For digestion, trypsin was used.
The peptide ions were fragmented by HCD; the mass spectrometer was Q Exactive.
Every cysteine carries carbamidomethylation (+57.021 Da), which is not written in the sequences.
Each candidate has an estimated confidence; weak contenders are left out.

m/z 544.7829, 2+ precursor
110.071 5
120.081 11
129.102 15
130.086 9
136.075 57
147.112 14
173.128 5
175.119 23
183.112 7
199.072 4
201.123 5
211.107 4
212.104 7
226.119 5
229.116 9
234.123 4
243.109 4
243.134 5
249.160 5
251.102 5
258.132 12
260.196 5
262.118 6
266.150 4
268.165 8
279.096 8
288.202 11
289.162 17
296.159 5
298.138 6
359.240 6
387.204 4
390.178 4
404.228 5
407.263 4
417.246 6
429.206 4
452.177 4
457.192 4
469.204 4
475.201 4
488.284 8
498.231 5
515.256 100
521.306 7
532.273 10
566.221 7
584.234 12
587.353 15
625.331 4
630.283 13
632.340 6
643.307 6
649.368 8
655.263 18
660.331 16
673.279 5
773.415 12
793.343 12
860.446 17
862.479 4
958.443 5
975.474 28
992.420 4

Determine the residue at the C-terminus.
Arginine [R].

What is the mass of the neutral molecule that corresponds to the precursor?
Neutral mass = 2 × (m/z − 1.00728) = 1087.551 Da.

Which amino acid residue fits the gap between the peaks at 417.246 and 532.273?
The gap equals 115.027 and corresponds to aspartate (D), which has a residue mass of 115.027.

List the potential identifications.
* LN[+0.9840]SLQDELR (prob. 0.99)

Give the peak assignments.
y1 = 175.12, a2 = 201.12, b2-H2O = 211.11, b2 = 229.12, y2 = 288.20, b3-H2O = 298.14, y3 = 417.25, y4 = 532.27, y5-NH3 = 643.31, y5 = 660.33, y6 = 773.42, y7 = 860.45, y8-NH3 = 958.44, y8 = 975.47

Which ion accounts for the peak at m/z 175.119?
Ion: y1. m/z: 175.119. Corresponds to the last residue (R), charge 1+.